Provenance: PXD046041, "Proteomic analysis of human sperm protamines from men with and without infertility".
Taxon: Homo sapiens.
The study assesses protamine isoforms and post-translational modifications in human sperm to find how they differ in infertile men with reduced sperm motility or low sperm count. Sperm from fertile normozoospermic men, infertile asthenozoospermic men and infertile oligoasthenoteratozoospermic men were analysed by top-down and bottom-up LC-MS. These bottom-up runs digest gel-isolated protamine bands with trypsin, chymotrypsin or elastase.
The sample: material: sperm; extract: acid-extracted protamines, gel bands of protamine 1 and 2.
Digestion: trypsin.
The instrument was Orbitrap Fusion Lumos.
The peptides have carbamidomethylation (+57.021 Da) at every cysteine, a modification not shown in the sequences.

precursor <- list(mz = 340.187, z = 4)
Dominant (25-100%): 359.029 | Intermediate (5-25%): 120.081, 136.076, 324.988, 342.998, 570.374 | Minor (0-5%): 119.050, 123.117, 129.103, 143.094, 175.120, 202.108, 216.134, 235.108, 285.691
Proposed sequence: YFDFSKPGIKR
P(correct): 60%
Peak annotations: 120.081 [imm F] | 136.076 [imm Y] | 570.374 [y5] | 175.120 [y1] | 285.691 [y5(2+)]